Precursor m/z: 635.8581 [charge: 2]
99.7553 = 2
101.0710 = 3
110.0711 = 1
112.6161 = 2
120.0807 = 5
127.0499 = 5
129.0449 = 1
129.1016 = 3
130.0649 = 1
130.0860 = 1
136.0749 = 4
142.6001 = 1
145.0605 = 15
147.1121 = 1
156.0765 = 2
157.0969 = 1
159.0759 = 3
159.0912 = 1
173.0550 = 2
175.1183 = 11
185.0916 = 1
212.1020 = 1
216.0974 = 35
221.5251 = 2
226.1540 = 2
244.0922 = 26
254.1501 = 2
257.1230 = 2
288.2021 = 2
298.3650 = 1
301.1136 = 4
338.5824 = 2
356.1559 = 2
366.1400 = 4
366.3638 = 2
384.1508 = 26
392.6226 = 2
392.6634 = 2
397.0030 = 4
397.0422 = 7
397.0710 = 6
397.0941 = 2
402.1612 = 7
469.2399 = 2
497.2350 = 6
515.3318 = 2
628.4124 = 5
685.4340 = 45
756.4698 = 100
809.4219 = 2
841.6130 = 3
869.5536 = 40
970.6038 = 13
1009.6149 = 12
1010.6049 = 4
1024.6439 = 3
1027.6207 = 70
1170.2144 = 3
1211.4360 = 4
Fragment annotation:
y1: 175.1183
y2: 288.2021
y4: 515.3318
y5: 628.4124
y6: 685.4340
y7: 756.4698
y8: 869.5536
y9: 970.6038
y10: 1027.6207
b1: 173.0550
b2: 244.0922
b3: 301.1136
b4: 402.1612
y10-H2O: 1009.6149
y10-NH3: 1010.6049
b4-H2O: 384.1508
b5-H2O: 497.2350
a1: 145.0605
a2: 216.0974
int. GT: 159.0759
Leading candidate: [Carbamidomethyl]-DAGTIAGLNILR - 0.80 or D[Carbamidomethyl]AGTIAGLNILR - 0.05
Species: Schistosoma mansoni
Precursor neutral mass: 1269.702 Da

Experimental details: Material from Schistosoma mansoni was analysed. The peptides come from proteins digested with trypsin. Spectra were acquired on Q Exactive HF.